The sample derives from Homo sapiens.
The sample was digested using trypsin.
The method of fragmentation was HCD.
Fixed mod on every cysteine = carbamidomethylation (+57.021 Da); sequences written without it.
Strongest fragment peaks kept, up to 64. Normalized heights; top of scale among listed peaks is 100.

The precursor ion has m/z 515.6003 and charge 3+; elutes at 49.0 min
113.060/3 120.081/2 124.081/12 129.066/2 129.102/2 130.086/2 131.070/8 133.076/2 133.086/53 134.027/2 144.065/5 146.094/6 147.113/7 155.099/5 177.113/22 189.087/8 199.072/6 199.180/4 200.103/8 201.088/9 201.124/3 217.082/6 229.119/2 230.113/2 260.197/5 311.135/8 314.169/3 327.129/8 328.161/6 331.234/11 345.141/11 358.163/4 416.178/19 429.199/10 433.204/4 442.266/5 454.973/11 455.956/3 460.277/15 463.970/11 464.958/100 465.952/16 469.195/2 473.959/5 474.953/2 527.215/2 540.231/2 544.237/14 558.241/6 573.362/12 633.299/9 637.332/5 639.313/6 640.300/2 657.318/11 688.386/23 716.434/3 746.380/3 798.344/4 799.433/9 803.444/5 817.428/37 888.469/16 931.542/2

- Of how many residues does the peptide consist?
  Residue count: 14.

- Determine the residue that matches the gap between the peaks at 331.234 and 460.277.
  The observed gap, 129.043, agrees with the residue mass of glutamate (E), 129.043.

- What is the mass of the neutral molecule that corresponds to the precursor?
  1543.779 Da; that is (m/z − 1.00728) times 3.

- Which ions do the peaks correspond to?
  - y1-H2O, 129.102
- y1-NH3, 130.086
- y1, 147.113
- a2, 189.087
- b2-H2O, 199.072
- b2, 217.082
- y2, 260.197
- internal-LAE, 314.169
- b3-H2O, 327.129
- internal-QAQ, 328.161
- y3, 331.234
- b3, 345.141
- internal-EDI, 358.163
- b4, 416.178
- internal-LAED, 429.199
- y4-H2O, 442.266
- y4, 460.277
- b5-NH3, 527.215
- b5, 544.237
- y5, 573.362
- b6-H2O, 639.313
- b6-NH3, 640.300
- b6, 657.318
- y6, 688.386
- y7, 817.428
- y8, 888.469

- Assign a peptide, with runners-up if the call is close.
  {"DTQAQLAEDIEALK": "99%"}

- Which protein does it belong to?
  Transmembrane and coiled-coil domain protein 3 (TMCC3, Q9ULS5), residues 299 to 312.

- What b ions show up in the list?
  b2, b3, b4, b5 and b6.

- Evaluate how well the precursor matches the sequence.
  Theoretical m/z = 515.5983, thus error = +3.9 ppm.

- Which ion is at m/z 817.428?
  mz=817.428; ion=y7; description=the last 7 residues (EDIEALK), charge 1+